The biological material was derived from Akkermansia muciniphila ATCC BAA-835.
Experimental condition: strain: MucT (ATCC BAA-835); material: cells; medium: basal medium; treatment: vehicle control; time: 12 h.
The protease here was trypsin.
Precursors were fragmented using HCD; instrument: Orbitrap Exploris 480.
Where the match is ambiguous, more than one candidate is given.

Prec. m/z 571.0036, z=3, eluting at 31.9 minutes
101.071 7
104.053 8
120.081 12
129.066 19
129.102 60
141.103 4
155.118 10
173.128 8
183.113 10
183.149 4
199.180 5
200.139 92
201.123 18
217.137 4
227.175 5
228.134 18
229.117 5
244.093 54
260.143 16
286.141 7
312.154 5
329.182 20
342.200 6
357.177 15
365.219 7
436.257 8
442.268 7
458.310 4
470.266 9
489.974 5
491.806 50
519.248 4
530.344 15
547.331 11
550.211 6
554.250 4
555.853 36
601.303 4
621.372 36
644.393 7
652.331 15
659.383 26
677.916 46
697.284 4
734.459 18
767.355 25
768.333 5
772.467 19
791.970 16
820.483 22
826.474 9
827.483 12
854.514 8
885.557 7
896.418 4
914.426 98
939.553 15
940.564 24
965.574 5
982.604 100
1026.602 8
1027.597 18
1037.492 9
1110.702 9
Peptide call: AGDLLMKPLLENLRK
Match confidence: 0.99
Other possibilities: nothing close
Elemental formula: C76H135N21O21S
Theoretical neutral mass: 1709.9862 Da
Mass error: +1.6 ppm
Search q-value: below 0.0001
Protein match: ROK family protein (Amuc_1094, B2UR35)
Residues: 265-279
Species: Akkermansia muciniphila
Precursor neutral mass: 1709.989 Da
Order not shown by the fragments: N12-K15
Peak assignments: y4 at 530.344, y5 at 659.383, y6 at 772.467, y7 at 885.557, y8 at 982.604, y8²⁺ at 491.806, y9 at 1110.702, y9²⁺ at 555.853, y10²⁺ at 621.372, y11²⁺ at 677.916, y12²⁺ at 734.459, y12³⁺ at 489.974, y13²⁺ at 791.970, y14²⁺ at 820.483, b2 at 129.066, b3 at 244.093, b4 at 357.177, b6 at 601.303, y1-H2O at 129.102, y3-NH3²⁺ at 200.139, y8-NH3 at 965.574, a2 at 101.071, a4 at 329.182, internal LL-CO at 199.180, internal DL-CO at 201.123, internal LL at 227.175, internal NL at 228.134, internal DL at 229.117, internal MK at 260.143, internal GDL at 286.141, internal DLL at 342.200, imm(M) at 104.053